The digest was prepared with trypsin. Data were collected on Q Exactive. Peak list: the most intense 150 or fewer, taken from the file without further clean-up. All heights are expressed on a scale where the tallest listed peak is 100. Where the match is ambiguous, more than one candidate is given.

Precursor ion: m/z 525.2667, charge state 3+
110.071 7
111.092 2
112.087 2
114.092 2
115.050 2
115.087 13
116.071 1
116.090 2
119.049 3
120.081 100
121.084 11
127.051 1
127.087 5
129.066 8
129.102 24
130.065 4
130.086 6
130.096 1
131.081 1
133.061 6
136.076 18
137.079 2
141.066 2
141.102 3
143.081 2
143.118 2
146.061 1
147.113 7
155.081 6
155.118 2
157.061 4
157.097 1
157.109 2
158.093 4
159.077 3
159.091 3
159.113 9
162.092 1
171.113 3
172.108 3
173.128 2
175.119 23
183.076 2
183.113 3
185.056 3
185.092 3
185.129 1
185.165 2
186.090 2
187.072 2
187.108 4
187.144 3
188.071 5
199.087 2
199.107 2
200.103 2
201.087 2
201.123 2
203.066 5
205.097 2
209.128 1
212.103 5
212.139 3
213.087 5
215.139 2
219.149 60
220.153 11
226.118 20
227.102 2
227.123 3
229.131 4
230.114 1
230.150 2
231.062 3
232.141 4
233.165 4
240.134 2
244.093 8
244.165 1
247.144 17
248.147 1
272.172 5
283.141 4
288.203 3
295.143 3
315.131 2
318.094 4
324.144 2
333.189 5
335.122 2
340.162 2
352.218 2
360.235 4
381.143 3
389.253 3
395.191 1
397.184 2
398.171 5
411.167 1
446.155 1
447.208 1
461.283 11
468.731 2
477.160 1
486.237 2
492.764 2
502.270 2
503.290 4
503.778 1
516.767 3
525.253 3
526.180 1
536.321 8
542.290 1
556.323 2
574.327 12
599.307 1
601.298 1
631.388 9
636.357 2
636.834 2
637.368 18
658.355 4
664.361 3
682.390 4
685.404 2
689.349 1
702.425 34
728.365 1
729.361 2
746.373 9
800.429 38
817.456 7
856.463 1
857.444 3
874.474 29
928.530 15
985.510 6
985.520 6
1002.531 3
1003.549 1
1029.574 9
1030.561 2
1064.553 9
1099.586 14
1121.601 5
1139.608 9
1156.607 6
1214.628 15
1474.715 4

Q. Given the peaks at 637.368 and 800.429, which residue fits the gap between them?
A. The spacing comes out at 163.061. That corresponds to tyrosine (Y), residue mass 163.063.

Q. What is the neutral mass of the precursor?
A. 1572.778 Da, calculated as (m/z − 1.00728) × 3.

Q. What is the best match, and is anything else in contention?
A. VSDDQTKYTFTIR - 99%

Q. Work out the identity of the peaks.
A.
120.081: imm. F
800.429: y6
175.119: y1
637.368: y5
136.076: imm. Y
928.530: y7
121.084: imm. F isotope
1029.574: y8
159.113: a2
1139.608: y9-H2O
536.321: y4
318.094: int. SDD
1474.715: y12
187.108: b2
158.093: y1-NH3
389.253: y3
288.203: y2
137.079: imm. Y isotope
157.109: y1-H2O
112.087: imm. R-NH3
636.834: y10^2+
729.361: y12-NH3^2+
446.155: int. SDDQ

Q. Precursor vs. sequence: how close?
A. The calculated m/z is 525.2667, so the error is -0.1 ppm.

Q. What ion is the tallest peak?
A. m/z 120.081 represents imm. F, namely the immonium ion of phenylalanine.

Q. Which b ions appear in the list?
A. b2.

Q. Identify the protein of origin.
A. Oligopeptide-binding protein oppA (oppA, A0A0B6AJB9), residues 98 to 110.